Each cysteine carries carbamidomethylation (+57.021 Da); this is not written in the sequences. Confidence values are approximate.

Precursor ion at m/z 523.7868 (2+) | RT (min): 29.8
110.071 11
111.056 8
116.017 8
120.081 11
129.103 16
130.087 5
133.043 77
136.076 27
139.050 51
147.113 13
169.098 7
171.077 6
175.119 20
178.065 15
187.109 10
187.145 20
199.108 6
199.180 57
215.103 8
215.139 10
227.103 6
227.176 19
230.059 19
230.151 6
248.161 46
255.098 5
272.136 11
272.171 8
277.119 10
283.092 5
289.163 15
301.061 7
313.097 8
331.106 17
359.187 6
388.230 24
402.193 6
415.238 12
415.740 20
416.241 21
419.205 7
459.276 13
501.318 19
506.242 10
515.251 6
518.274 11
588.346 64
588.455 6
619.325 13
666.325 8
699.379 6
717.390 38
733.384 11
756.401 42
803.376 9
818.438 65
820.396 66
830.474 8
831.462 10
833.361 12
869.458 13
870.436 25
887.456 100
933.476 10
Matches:
* LLSNTVM[Oxidation]PR	very strong
Modified residues: oxidation on M7
Chemical formula: C44H79N13O14S
Calculated monoisotopic mass: 1045.5590 Da
Error: +0.0 ppm
Matched intensity: 22%
Bonds covered: 7 of 8
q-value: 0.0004
Species: Homo sapiens
Neutral mass: 1045.559 Da
Order not fixed by the main ion series: S3-N4
Annotation: 175.119 -> y1; 199.180 -> a2; 227.176 -> b2; 272.171 -> y2; 402.193 -> y7-17^2; 419.205 -> y3; 518.274 -> y4; 619.325 -> y5; 756.401 -> y7-64; 803.376 -> y7-17; 820.396 -> y7; 933.476 -> y8

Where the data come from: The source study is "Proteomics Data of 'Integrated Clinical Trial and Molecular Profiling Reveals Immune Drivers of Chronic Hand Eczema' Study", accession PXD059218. Sample origin: Homo sapiens. Conditions of this sample: material: skin. Digestion: trypsin. Fragmentation: HCD; instrument: Orbitrap Exploris 480.